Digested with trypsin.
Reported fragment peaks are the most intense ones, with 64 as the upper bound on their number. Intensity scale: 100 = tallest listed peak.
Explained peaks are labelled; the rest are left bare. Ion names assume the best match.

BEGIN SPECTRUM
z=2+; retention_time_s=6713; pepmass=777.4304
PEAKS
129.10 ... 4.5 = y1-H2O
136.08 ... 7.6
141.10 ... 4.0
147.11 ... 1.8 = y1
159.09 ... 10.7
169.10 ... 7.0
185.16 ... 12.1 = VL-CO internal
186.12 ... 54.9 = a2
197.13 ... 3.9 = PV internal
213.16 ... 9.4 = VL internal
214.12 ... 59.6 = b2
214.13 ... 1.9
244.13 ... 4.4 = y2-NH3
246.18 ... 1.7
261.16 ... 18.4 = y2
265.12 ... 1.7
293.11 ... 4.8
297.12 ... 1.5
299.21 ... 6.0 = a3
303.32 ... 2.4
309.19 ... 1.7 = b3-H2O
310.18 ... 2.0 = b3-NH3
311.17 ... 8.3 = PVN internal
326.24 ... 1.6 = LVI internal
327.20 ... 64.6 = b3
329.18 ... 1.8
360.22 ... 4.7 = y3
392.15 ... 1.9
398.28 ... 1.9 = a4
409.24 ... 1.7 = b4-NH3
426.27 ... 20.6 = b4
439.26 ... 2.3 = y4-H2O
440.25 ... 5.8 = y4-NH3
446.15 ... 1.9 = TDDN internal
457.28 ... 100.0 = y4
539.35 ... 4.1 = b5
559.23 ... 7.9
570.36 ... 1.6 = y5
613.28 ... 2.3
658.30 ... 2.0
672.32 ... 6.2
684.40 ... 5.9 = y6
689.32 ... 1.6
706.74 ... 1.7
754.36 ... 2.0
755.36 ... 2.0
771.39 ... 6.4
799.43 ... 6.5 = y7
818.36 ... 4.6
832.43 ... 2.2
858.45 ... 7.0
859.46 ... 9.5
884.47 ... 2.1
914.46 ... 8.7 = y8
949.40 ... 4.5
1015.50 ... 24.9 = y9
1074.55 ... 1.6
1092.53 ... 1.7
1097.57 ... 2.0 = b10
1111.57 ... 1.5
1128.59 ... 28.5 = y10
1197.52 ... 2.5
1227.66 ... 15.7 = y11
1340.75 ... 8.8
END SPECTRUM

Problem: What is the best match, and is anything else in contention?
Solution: {"NVLVITDDNIPVNK": "99%"}

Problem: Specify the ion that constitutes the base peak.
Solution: The peak at m/z 457.28 is assigned to y4, which represents the last 4 residues (PVNK), charge 1+.

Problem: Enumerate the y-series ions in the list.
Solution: y1, y2, y3, y4, y5, y6, y7, y8, y9, y10 and y11.

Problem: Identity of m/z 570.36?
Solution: For m/z 570.36, the assignment is y5: the last 5 residues (IPVNK), charge 1+.